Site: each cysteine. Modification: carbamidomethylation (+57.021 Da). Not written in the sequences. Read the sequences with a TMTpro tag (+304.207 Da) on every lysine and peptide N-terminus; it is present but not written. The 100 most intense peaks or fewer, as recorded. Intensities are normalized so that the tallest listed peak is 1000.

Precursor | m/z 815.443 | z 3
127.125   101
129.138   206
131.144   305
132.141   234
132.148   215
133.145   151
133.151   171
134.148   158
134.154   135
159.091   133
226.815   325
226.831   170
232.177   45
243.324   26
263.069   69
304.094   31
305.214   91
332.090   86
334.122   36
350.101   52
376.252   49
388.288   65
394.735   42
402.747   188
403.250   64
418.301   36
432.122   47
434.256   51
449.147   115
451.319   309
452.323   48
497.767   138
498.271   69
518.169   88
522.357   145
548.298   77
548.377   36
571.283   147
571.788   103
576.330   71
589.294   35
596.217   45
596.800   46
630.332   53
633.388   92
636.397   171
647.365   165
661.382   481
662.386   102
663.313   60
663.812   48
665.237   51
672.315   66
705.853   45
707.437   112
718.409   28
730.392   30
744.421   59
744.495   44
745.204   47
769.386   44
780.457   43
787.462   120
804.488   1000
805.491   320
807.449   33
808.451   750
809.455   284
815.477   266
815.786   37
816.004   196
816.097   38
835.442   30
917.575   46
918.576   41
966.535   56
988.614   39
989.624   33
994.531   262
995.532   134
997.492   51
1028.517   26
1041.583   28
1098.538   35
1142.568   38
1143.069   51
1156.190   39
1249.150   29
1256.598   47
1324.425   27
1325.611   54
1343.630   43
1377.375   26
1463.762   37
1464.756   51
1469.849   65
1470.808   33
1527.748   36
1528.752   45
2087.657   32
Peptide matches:
1. EGGIFWM[+15.9949]DSLAIPANAK (near certain, 99%)
PTMs: oxidation on M7
Monoisotopic mass: 2443.3067 Da
Measured neutral mass: 2443.307 Da
Order taken from the database: M7-D8
Explained peaks:
127.125: tag reporter
129.138: tag reporter
131.144: tag reporter
132.141: tag reporter
132.148: tag reporter
133.145: tag reporter
133.151: tag reporter
134.148: tag reporter
134.154: tag reporter
159.091: imm(W)
263.069: int. M[+15.9949]D
305.214: intact tag
332.090: int. M[+15.9949]DS-H2O
334.122: int. WM[+15.9949]
350.101: int. M[+15.9949]DS
402.747: y5^2+
403.250: y5^2+ 13C
434.256: b1
449.147: int. WM[+15.9949]D
451.319: y1
452.323: y1 13C
522.357: y2
548.298: b3
596.217: int. FWM[+15.9949]D
633.388: a4
636.397: y3
661.382: b4
662.386: b4 13C
707.437: y4
780.457: a5
787.462: y5-NH3
804.488: y5
805.491: y5 13C
808.451: b5
809.455: b5 13C
917.575: y6
918.576: y6 13C
966.535: a6
988.614: y7
989.624: y7 13C
994.531: b6
995.532: b6 13C
1256.598: b8
1325.611: b9-H2O
1343.630: b9
1527.748: b11
1528.752: b11 13C

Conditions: Peptides were produced with trypsin as the protease. For these measurements the instrument was Orbitrap Fusion Lumos.